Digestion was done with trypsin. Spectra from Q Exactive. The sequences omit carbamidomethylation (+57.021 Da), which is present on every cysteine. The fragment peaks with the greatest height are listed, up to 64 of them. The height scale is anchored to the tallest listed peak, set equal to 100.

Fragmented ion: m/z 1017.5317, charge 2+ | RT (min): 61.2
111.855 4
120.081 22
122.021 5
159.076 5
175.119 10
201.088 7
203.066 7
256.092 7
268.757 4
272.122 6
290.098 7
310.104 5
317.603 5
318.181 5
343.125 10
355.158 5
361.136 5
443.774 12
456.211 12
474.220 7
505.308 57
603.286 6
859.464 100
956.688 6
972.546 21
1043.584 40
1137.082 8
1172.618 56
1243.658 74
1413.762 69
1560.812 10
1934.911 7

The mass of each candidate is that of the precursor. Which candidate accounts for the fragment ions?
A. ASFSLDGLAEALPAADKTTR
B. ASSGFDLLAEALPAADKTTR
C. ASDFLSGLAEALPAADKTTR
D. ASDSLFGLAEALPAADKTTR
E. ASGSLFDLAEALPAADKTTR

D fits best. Match counts for b and y ions: 9 for A, 8 for B, 9 for C, 11 for D and 8 for E.

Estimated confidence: 0.99
Peaks accounted for: y1 175.119, y4 505.308, y8 859.464, y9 972.546, y10 1043.584, y11 1172.618, y12 1243.658, y14 1413.762, b2 159.076, b4 361.136, b5 474.220, b3-18 256.092, b4-18 343.125, b5-18 456.211, b6-18 603.286, internal AE 201.088, internal SD 203.066, internal AEA 272.122, internal SDS 290.098, internal LFG 318.181, imm F 120.081